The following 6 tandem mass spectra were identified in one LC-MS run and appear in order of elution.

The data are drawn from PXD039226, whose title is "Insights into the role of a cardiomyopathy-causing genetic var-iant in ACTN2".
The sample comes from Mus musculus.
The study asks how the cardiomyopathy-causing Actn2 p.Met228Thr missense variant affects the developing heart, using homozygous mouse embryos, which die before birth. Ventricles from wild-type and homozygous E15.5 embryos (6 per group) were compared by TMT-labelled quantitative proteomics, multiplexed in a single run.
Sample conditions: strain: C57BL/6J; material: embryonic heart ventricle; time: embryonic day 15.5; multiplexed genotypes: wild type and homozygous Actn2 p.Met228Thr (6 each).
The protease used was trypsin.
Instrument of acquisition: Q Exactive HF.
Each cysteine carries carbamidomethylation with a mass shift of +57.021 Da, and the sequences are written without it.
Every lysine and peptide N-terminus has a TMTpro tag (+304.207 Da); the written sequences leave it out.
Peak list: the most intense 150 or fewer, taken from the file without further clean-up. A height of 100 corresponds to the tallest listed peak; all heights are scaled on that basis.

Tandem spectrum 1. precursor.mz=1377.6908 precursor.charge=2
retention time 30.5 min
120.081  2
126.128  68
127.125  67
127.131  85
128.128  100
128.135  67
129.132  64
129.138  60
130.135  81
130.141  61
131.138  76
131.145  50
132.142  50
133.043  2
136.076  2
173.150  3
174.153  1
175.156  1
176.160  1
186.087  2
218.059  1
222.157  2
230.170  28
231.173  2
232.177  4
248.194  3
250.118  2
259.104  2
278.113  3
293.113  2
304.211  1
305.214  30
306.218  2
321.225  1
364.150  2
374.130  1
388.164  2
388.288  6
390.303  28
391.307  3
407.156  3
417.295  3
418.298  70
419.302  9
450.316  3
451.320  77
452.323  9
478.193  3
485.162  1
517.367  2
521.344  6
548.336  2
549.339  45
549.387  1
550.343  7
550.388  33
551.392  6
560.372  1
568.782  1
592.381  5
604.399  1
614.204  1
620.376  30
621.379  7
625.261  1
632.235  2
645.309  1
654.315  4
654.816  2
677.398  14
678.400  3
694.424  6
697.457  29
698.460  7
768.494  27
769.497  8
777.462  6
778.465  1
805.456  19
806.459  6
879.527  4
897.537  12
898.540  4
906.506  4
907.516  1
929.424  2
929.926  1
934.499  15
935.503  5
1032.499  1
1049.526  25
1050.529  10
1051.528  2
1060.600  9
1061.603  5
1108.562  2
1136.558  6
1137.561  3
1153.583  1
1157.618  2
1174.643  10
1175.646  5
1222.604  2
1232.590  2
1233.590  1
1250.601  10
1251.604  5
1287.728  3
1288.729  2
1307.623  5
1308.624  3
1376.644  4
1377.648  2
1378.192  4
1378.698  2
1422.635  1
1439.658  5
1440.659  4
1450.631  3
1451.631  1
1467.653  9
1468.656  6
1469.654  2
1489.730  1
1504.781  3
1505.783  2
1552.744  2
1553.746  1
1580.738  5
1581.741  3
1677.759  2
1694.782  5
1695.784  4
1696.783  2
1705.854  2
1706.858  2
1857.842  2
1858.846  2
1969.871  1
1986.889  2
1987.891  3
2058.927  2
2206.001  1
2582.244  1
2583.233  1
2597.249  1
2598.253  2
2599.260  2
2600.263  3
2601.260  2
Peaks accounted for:
120.08	imm. F
126.13	reporter
127.13	reporter
127.13	reporter
128.13	reporter
128.14	reporter
129.13	reporter
129.14	reporter
130.14	reporter
130.14	reporter
131.14	reporter
131.15	reporter
132.14	reporter
133.04	imm. C(cam)
136.08	imm. Y
186.09	GQ internal
218.06	GC internal
250.12	NY-CO internal
259.10	SNG internal
278.11	NY internal
293.11	YE internal
305.21	cleaved tag
306.22	cleaved tag 13C
364.15	YEA internal
374.13	DSNG internal
388.16	CIN internal
390.30	a1+
391.31	a1+ 13C
407.16	NYE internal
418.30	b1+
419.30	b1+ 13C
451.32	y1+
452.32	y1+ 13C
478.19	NYEA internal
521.34	a2+
549.34	b2+
550.34	b2+ 13C
550.39	y2+
551.39	y2+ 13C
592.38	a3+
620.38	b3+
621.38	b3+ 13C
677.40	b4+
678.40	b4+ 13C
697.46	y3+
698.46	y3+ 13C
768.49	y4+
769.50	y4+ 13C
777.46	a5+
778.47	a5+ 13C
805.46	b5+
806.46	b5+ 13C
879.53	y5-H2O+
897.54	y5+
898.54	y5+ 13C
906.51	a6+
907.52	a6+ 13C
934.50	b6+
935.50	b6+ 13C
1032.50	b7-NH3+
1049.53	b7+
1050.53	b7+ 13C
1051.53	b7+ 13C2
1060.60	y6+
1061.60	y6+ 13C
1108.56	a8+
1136.56	b8+
1137.56	b8+ 13C
1157.62	y7-NH3+
1174.64	y7+
1175.65	y7+ 13C
1222.60	a9+
1232.59	b9-H2O+
1233.59	b9-H2O+ 13C
1250.60	b9+
1251.60	b9+ 13C
1287.73	y8+
1288.73	y8+ 13C
1307.62	b10+
1308.62	b10+ 13C
1439.66	a11+
1440.66	a11+ 13C
1450.63	b11-NH3+
1451.63	b11-NH3+ 13C
1467.65	b11+
1468.66	b11+ 13C
1469.65	b11+ 13C2
1504.78	y10+
1505.78	y10+ 13C
1552.74	a12+
1553.75	a12+ 13C
1580.74	b12+
1581.74	b12+ 13C
1677.76	b13-NH3+
1694.78	b13+
1695.78	b13+ 13C
1696.78	b13+ 13C2
1705.85	y12+
1706.86	y12+ 13C
1857.84	b14+
1858.85	b14+ 13C
1969.87	b15-NH3+
1986.89	b15+
1987.89	b15+ 13C
Peptide call: LMAGQEDSNGCINYEAFVK (99%)
Modified residues: only the fixed ones
Explained intensity: 93%
Cleavages seen: 18 of 18
Protein: Myosin light chain 3 (Myl3, P09542)
Residues: 181-199
Species: Mus musculus
Observed mass: 2753.367 Da
Order taken from the database: none

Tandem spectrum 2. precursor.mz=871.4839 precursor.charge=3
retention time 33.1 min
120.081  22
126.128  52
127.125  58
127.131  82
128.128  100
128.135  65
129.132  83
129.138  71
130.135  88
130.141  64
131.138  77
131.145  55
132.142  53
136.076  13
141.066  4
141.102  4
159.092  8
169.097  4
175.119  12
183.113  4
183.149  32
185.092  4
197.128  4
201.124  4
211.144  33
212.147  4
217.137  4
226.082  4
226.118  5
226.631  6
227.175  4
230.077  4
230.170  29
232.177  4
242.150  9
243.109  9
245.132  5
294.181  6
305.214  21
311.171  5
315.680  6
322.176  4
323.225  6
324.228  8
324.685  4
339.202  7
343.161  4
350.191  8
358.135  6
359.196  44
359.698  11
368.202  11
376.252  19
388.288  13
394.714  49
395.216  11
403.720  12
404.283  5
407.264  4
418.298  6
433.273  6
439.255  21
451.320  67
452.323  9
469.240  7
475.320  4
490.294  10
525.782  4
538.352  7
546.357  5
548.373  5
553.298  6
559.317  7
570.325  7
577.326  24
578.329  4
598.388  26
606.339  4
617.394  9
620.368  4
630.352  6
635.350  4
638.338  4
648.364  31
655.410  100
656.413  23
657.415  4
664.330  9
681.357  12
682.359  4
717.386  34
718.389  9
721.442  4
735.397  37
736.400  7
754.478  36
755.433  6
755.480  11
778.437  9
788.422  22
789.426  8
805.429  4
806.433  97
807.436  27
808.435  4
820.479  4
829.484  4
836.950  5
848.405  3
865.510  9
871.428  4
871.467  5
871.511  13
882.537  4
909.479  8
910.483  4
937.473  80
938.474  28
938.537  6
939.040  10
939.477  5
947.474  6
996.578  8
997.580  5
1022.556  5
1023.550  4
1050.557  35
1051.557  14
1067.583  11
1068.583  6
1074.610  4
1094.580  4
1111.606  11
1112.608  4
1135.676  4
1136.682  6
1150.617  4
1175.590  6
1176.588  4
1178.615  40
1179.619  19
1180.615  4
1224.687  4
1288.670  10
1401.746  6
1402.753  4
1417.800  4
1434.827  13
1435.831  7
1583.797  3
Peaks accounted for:
120.08	imm. F
126.13	reporter
127.13	reporter
127.13	reporter
128.13	reporter
128.14	reporter
129.13	reporter
129.14	reporter
130.14	reporter
130.14	reporter
131.14	reporter
131.15	reporter
132.14	reporter
183.15	PL-CO internal
211.14	PL internal
212.15	PL internal 13C
217.14	ML-CO internal
226.12	QP internal
227.18	LL internal
230.08	DN internal
242.15	LQ internal
243.11	NQ internal
245.13	ML internal
305.21	cleaved tag
324.23	PLL internal
339.20	LQP internal
343.16	LDN internal
358.14	DNQ internal
376.25	b1+
433.27	b2+
439.26	PLLD internal
451.32	y1+
452.32	y1+ 13C
490.29	b3+
553.30	PLLDN internal
559.32	b4-H2O+
577.33	b4+
578.33	b4+ 13C
598.39	y2+
620.37	a5+
630.35	b5-H2O+
648.36	b5+
655.41	y3+
656.41	y3+ 13C
657.42	y3+ 13C2
681.36	PLLDNQ internal
682.36	PLLDNQ internal 13C
717.39	b6-H2O+
718.39	b6-H2O+ 13C
735.40	b6+
736.40	b6+ 13C
754.48	y4+
755.48	y4+ 13C
778.44	a7+
788.42	b7-H2O+
789.43	b7-H2O+ 13C
806.43	b7+
807.44	b7+ 13C
808.44	b7+ 13C2
829.48	y12-H2O++
865.51	y5-NH3+
882.54	y5+
909.48	a8+
910.48	a8+ 13C
937.47	b8+
938.47	b8+ 13C
939.48	b8+ 13C2
996.58	y6+
997.58	y6+ 13C
1022.56	a9+
1050.56	b9+
1051.56	b9+ 13C
1094.58	y7-NH3+
1111.61	y7+
1112.61	y7+ 13C
1150.62	a10+
1178.62	b10+
1179.62	b10+ 13C
1180.62	b10+ 13C2
1224.69	y8+
1417.80	y10-NH3+
1434.83	y10+
1435.83	y10+ 13C
Peptide call: AGGSASAMLQPLLDNQVGFK (99%)
Modified residues: only the fixed ones
Explained intensity: 80%
Cleavages seen: 18 of 19
Protein: Proteasome subunit beta type-1 (Psmb1, O09061)
Residues: 164-183
Species: Mus musculus
Observed mass: 2611.430 Da
Order taken from the database: P11-L12

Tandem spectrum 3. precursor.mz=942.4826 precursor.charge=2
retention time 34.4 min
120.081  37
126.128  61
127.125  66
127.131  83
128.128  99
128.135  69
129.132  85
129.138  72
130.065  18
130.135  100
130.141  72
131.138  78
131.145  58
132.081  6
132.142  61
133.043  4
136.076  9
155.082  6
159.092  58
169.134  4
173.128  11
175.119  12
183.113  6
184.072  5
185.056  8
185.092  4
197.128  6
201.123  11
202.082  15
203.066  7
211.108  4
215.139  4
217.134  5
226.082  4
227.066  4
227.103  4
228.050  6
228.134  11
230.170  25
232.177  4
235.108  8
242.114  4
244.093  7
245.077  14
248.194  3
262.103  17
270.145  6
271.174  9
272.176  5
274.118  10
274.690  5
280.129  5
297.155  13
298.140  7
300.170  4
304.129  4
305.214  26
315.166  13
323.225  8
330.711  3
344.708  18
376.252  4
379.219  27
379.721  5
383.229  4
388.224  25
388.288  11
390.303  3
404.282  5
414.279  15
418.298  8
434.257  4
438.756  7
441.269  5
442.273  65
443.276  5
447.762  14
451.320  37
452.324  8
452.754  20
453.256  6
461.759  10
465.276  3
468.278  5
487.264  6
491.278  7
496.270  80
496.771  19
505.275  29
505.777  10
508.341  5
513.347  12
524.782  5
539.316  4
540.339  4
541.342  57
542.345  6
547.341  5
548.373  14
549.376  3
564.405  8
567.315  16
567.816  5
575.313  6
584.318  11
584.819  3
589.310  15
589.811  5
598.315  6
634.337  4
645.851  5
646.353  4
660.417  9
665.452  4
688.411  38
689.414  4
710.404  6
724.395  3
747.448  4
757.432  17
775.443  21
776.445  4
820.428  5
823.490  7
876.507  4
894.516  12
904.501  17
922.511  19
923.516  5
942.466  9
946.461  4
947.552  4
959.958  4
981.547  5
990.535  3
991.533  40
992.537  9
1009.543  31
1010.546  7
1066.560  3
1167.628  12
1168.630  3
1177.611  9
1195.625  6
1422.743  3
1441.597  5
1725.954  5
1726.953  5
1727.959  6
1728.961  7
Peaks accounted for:
120.08	imm. F
126.13	reporter
127.13	reporter
127.13	reporter
128.13	reporter
128.14	reporter
129.13	reporter
129.14	reporter
130.14	reporter
130.14	reporter
131.14	reporter
131.15	reporter
132.14	reporter
159.09	imm. W
173.13	SL-CO internal
183.11	SL-H2O internal
184.07	NS-H2O internal
201.12	SL internal
202.08	NS internal
228.13	LN internal
235.11	FS internal
244.09	y2-H2O+
245.08	y2-NH3+
262.10	y2+
272.18	WL-CO internal
274.12	SW internal
297.16	LNS-H2O internal
300.17	WL internal
305.21	cleaved tag
315.17	LNS internal
414.28	a1+
442.27	b1+
443.28	b1+ 13C
496.27	b6-H2O++
496.77	b6-H2O++ 13C
505.28	b6++
505.78	b6++ 13C
513.35	a2+
541.34	b2+
542.35	b2+ 13C
589.31	b7-H2O++
589.81	b7-H2O++ 13C
598.32	b7++
645.85	b8-H2O++
646.35	b8-H2O++ 13C
660.42	a3+
688.41	b3+
689.41	b3+ 13C
747.45	a4+
757.43	b4-H2O+
775.44	b4+
776.45	b4+ 13C
894.52	a5+
904.50	b5-H2O+
922.51	b5+
923.52	b5+ 13C
981.55	a6+
991.53	b6-H2O+
992.54	b6-H2O+ 13C
1009.54	b6+
1010.55	b6+ 13C
1167.63	a7+
1168.63	a7+ 13C
1177.61	b7-H2O+
1195.63	b7+
1422.74	b9+
Peptide call: HVFSFSWLNSLNE (99%)
Modified residues: only the fixed ones
Explained intensity: 74%
Cleavages seen: 9 of 12
Protein: Tripartite motif-containing 55 (Trim55, G3X8Y1)
Residues: 533-545
Species: Mus musculus
Observed mass: 1882.951 Da
Order taken from the database: L8-N9, S10-L11, N12-E13

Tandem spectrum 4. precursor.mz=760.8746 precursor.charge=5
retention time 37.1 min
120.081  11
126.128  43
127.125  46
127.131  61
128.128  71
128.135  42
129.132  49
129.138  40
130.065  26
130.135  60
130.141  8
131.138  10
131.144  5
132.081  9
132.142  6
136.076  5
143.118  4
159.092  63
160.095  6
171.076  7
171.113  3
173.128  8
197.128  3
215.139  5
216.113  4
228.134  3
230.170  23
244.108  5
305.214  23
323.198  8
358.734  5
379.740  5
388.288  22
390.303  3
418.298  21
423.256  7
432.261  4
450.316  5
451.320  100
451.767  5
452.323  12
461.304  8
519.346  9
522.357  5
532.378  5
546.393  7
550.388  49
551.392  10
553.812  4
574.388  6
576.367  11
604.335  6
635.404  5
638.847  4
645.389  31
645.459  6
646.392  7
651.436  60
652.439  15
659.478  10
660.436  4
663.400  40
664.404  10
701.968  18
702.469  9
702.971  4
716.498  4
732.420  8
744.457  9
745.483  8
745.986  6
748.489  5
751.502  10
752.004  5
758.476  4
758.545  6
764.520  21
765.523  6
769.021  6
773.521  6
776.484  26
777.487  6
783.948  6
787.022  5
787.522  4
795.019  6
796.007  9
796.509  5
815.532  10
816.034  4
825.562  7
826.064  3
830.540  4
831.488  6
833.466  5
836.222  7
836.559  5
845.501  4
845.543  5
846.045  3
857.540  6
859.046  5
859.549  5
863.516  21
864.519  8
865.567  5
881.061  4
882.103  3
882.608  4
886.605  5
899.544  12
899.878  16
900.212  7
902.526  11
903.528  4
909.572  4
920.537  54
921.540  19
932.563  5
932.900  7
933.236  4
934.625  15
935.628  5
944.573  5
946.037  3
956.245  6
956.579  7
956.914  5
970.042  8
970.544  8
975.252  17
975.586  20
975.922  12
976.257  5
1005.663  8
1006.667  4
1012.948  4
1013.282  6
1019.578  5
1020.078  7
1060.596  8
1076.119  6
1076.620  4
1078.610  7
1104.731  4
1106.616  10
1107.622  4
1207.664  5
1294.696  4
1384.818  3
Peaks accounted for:
126.13	reporter
127.13	reporter
127.13	reporter
128.13	reporter
128.14	reporter
129.13	reporter
129.14	reporter
130.14	reporter
130.14	reporter
131.14	reporter
131.14	reporter
132.14	reporter
143.12	VA-CO internal
159.09	imm. W
160.10	imm. W 13C
171.11	VA internal
197.13	LT-H2O internal
215.14	LT internal
216.11	GW-CO internal
228.13	VAG internal
244.11	GW internal
305.21	cleaved tag
390.30	a1+
418.30	b1+
451.32	y1+
452.32	y1+ 13C
519.35	b2+
532.38	y2-H2O+
546.39	LK internal
550.39	y2+
551.39	y2+ 13C
576.37	b3+
635.40	a4+
645.39	b4-H2O+
645.46	LKV internal
646.39	b4-H2O+ 13C
651.44	y3+
652.44	y3+ 13C
659.48	ILK internal
660.44	KVAG internal
663.40	b4+
664.40	b4+ 13C
716.50	LKVA internal
732.42	SPKD internal
744.46	PKDV internal
748.49	a5+
758.48	b5-H2O+
758.55	VILK internal
764.52	y4+
765.52	y4+ 13C
769.02	y9++
776.48	b5+
777.49	b5+ 13C
825.56	y10++
826.06	y10++ 13C
836.22	y15+++
836.56	y15+++ 13C
845.50	b6-H2O+
857.54	PKDVI internal
863.52	b6+
864.52	b6+ 13C
882.10	y11++
882.61	y11++ 13C
899.54	b17+++
899.88	b17+++ 13C
900.21	b17+++ 13C2
902.53	b7-H2O+
903.53	b7-H2O+ 13C
920.54	b7+
921.54	b7+ 13C
932.56	b18+++
932.90	b18+++ 13C
933.24	b18+++ 13C2
934.63	y6+
935.63	y6+ 13C
956.25	b19+++
956.58	b19+++ 13C
956.91	b19+++ 13C2
970.04	b13++
970.54	b13++ 13C
975.25	b20+++
975.59	b20+++ 13C
975.92	b20+++ 13C2
976.26	b20+++ 13C3
1005.66	y7+
1006.67	y7+ 13C
1012.95	b21+++
1013.28	b21+++ 13C
1019.58	b14++
1020.08	b14++ 13C
1076.12	b15++
1076.62	b15++ 13C
1104.73	y8+
1106.62	b8+
1107.62	b8+ 13C
1207.66	b9+
1294.70	b10+
Peptide call: LTGSLSGWTSPKDVILKVAGILTVK (99%)
Modified residues: only the fixed ones
Explained intensity: 80%
Cleavages seen: 22 of 24
Protein: Aconitate hydratase, mitochondrial (Aco2, Q99KI0)
Residues: 234-258
Species: Mus musculus
Observed mass: 3799.337 Da
Order taken from the database: P11-D13

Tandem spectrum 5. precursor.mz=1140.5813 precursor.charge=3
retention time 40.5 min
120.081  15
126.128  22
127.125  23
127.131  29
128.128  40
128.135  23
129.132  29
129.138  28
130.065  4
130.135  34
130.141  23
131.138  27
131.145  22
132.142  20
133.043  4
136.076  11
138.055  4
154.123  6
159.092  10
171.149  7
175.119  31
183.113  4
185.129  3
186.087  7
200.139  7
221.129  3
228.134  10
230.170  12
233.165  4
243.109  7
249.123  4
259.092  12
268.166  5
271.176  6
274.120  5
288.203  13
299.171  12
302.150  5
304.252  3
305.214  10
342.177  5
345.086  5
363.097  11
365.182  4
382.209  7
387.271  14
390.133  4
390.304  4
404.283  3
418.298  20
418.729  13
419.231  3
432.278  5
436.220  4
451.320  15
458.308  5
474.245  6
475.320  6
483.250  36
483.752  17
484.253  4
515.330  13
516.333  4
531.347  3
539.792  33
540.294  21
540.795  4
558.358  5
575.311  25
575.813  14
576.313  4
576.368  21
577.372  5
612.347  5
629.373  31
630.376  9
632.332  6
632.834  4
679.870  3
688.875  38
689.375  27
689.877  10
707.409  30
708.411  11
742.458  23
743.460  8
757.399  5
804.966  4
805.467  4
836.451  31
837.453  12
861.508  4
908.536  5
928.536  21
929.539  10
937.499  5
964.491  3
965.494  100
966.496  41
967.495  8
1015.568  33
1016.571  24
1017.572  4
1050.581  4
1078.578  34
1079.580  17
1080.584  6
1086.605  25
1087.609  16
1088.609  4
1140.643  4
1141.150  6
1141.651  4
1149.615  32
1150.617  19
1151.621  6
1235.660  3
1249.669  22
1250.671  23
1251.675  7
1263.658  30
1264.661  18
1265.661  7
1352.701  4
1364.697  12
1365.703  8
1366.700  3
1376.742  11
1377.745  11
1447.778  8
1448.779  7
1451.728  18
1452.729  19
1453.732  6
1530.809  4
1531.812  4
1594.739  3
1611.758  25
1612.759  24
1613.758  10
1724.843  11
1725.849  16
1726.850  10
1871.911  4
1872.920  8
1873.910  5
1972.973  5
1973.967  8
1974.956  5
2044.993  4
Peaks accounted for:
120.08	imm. F
126.13	reporter
127.13	reporter
127.13	reporter
128.13	reporter
128.14	reporter
129.13	reporter
129.14	reporter
130.14	reporter
130.14	reporter
131.14	reporter
131.15	reporter
132.14	reporter
133.04	imm. C(cam)
136.08	imm. Y
159.09	imm. W
175.12	y1+
185.13	LA internal
186.09	AN internal
200.14	NL-CO internal
221.13	TF-CO internal
228.13	NL internal
243.11	NGA internal
249.12	TF internal
259.09	EE internal
271.18	y2-NH3+
274.12	LC internal
288.20	y2+
299.17	LAN internal
305.21	cleaved tag
342.18	NGAV internal
345.09	CSD-H2O internal
363.10	CSD internal
387.27	y3+
390.13	MEE internal
390.30	a1+
418.30	b1+
458.31	y4+
475.32	b2+
515.33	y5+
516.33	y5+ 13C
558.36	b3-H2O+
576.37	b3+
577.37	b3+ 13C
612.35	y6-NH3+
629.37	y6+
630.38	y6+ 13C
707.41	b4+
708.41	b4+ 13C
742.46	y7+
743.46	y7+ 13C
836.45	b5+
837.45	b5+ 13C
928.54	y8+
929.54	y8+ 13C
937.50	a6+
965.49	b6+
966.50	b6+ 13C
967.50	b6+ 13C2
1015.57	y9+
1016.57	y9+ 13C
1017.57	y9+ 13C2
1050.58	a7+
1078.58	b7+
1079.58	b7+ 13C
1080.58	b7+ 13C2
1086.61	y10+
1087.61	y10+ 13C
1088.61	y10+ 13C2
1149.62	b8+
1150.62	b8+ 13C
1151.62	b8+ 13C2
1235.66	a9+
1249.67	y11+
1250.67	y11+ 13C
1251.68	y11+ 13C2
1263.66	b9+
1264.66	b9+ 13C
1265.66	b9+ 13C2
1364.70	y12+
1365.70	y12+ 13C
1366.70	y12+ 13C2
1376.74	b10+
1377.75	b10+ 13C
1447.78	b11+
1448.78	b11+ 13C
1451.73	y13+
1452.73	y13+ 13C
1453.73	y13+ 13C2
1530.81	b12-H2O+
1531.81	b12-NH3+
1594.74	y14-NH3+
1611.76	y14+
1612.76	y14+ 13C
1613.76	y14+ 13C2
1724.84	y15+
1725.85	y15+ 13C
1726.85	y15+ 13C2
1871.91	y16+
1872.92	y16+ 13C
1873.91	y16+ 13C2
1972.97	y17+
1973.97	y17+ 13C
1974.96	y17+ 13C2
Peptide call: LGTMEELANLATFLCSDYASWINGAVIR (99%)
Modified residues: only the fixed ones
Explained intensity: 79%
Cleavages seen: 27 of 27
Protein: 2,4-dienoyl-CoA reductase [(3E)-enoyl-CoA-producing], mitochondrial (Decr1, Q9CQ62)
Residues: 271-298
Species: Mus musculus
Observed mass: 3418.722 Da
Order taken from the database: none

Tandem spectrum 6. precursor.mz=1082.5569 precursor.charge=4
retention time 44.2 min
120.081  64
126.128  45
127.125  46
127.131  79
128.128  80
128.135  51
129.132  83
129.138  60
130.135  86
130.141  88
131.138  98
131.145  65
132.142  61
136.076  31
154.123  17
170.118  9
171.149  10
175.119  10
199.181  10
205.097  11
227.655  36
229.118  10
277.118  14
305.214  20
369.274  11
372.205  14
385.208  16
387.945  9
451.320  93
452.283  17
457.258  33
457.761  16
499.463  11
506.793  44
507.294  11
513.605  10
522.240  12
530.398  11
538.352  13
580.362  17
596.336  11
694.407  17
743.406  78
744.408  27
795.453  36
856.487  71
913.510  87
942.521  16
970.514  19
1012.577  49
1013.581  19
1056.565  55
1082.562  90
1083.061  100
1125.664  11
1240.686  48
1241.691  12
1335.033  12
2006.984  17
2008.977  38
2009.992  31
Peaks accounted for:
120.08	imm. F
126.13	reporter
127.13	reporter
127.13	reporter
128.13	reporter
128.14	reporter
129.13	reporter
129.14	reporter
130.14	reporter
130.14	reporter
131.14	reporter
131.15	reporter
132.14	reporter
136.08	imm. Y
205.10	GF internal
229.12	LD internal
277.12	FE internal
305.21	cleaved tag
385.21	GVLD internal
451.32	y1+
580.36	y2+
596.34	b2+
694.41	y3+
743.41	b3+
744.41	b3+ 13C
795.45	y4+
856.49	b4+
913.51	b5+
942.52	y5+
1012.58	b6+
1013.58	b6+ 13C
1056.57	y6+
1125.66	b7+
1240.69	b8+
1241.69	b8+ 13C
Peptide call: QYFIGVLDIAGFEIFDFNSFEQLCINFTNEK (90%)
Modified residues: only the fixed ones
Explained intensity: 73%
Cleavages seen: 13 of 30
Observed mass: 4326.198 Da
Order taken from the database: Q1-Y2, I9-I25